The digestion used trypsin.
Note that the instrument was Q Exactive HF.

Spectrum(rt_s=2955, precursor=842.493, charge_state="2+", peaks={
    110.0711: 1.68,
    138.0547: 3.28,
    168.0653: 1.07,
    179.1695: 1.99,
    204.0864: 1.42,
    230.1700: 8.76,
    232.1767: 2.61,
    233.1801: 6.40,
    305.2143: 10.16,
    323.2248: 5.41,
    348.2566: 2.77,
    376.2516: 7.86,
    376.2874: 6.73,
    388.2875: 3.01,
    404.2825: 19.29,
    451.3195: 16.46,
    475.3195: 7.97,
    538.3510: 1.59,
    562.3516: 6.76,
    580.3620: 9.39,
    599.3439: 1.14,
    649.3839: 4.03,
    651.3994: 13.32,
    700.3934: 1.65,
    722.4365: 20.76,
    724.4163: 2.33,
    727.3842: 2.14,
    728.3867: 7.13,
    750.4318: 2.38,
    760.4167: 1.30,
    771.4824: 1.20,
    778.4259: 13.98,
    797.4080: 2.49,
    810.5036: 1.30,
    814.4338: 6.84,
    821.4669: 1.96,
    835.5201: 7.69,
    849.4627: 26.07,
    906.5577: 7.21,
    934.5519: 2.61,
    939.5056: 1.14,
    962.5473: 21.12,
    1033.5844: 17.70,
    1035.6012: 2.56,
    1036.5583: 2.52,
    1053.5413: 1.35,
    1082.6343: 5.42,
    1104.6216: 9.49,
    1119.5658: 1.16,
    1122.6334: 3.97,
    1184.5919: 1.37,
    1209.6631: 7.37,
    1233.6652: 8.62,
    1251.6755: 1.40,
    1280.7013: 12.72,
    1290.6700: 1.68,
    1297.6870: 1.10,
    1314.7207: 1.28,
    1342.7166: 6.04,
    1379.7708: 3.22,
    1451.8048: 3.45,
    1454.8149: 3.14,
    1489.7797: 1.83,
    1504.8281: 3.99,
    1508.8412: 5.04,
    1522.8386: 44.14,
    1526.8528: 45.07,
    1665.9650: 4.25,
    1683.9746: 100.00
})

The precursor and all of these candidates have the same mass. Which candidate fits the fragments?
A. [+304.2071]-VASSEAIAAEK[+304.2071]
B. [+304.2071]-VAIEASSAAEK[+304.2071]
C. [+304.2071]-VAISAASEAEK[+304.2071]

Best fit: A

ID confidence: secure, 99%
Ion assignments: 305.21 (whole tag), 376.29 (a1), 404.28 (b1), 451.32 (y1), 475.32 (b2), 562.35 (b3), 580.36 (y2), 649.38 (b4), 651.40 (y3), 722.44 (y4), 750.43 (a5), 760.42 (b5-H2O), 778.43 (b5), 821.47 (a6), 835.52 (y5), 849.46 (b6), 906.56 (y6), 934.55 (a7), 962.55 (b7), 1033.58 (b8), 1035.60 (y7), 1104.62 (b9), 1122.63 (y8), 1209.66 (y9), 1233.67 (b10), 1280.70 (y10), 1683.97 (p)